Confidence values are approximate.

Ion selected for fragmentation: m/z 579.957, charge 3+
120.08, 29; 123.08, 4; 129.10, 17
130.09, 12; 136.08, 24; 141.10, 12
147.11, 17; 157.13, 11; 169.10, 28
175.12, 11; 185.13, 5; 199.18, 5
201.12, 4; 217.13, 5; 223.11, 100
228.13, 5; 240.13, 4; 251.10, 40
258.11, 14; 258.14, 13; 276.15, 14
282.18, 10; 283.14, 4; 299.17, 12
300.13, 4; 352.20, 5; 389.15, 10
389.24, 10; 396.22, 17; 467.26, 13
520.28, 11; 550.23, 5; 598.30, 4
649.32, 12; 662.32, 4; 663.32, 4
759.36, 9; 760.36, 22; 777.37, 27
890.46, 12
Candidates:
* SYMPALNAIQEMIEK, probability 0.65
* SYMPALNALQEMIEK, probability 0.35
These differ only by I and L, which have the same mass.
Annotation for the leading candidate: y1 = 147.11, y2 = 276.15, y3 = 389.24, y4 = 520.28, y5 = 649.32, y7 = 890.46, b2 = 251.10, b5 = 550.23, b6 = 663.32, y1-H2O = 129.10, y1-NH3 = 130.09, y2-H2O = 258.14, y6-NH3 = 760.36, a2 = 223.11, internal PA-CO = 141.10, internal AL-CO = 157.13, internal PA = 169.10, internal AL = 185.13, internal LN = 228.13, internal QE = 258.11, internal PAL = 282.18, internal ALN = 299.17, internal MPA = 300.13, internal QEM = 389.15, internal PALN = 396.22, internal PALNA = 467.26, Imm-Y = 136.08

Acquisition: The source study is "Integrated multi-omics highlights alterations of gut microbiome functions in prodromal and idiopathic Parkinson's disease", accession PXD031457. Sample details: organism: human gut metagenome; material: feces. Digestion of the proteins employed trypsin. These spectra were measured on Q Exactive HF.